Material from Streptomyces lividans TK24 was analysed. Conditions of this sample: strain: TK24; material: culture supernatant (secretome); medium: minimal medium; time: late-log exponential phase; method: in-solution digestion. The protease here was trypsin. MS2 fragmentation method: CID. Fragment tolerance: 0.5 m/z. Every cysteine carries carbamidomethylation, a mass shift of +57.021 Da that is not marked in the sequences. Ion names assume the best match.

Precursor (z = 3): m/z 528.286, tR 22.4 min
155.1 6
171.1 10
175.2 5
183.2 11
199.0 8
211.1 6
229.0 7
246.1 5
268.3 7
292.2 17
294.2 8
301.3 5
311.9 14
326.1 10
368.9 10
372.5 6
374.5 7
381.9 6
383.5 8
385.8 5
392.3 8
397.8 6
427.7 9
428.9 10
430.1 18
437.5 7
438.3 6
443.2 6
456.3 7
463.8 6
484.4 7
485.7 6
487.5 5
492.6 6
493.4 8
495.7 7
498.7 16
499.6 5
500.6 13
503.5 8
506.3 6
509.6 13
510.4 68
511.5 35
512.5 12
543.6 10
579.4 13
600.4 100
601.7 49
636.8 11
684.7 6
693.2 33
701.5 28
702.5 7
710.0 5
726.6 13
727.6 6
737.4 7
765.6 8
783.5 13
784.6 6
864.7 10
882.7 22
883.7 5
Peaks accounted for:
y1 +R	175.2
y3 +KA	374.5
y4 +E	503.5
y5 +P	600.4
y6 +T	701.5
y10++	543.6
y12++ +DA	636.8
y13++ +I	693.2
b7	726.6
b8 +G	783.5
b9 +V	882.7
b9-H2O	864.7
y6 isotope	702.5
b7 isotope	727.6
b8 isotope	784.6
b9 isotope	883.7
Call: TPIDAIDGVTPEKAR
Match confidence: 99%
Other possibilities: none
PTMs: none
Elemental formula: C68H115N19O24
Calculated monoisotopic mass: 1581.8362 Da
Bond coverage: 10 of 14
Protein match: Succinate--CoA ligase [ADP-forming] subunit beta (sucC1, A0ABM5R129)
Species: Streptomyces lividans
Precursor neutral mass: 1581.836 Da
Order not shown by the fragments: T1-P2, D4-A5, I6-D7, K13-A14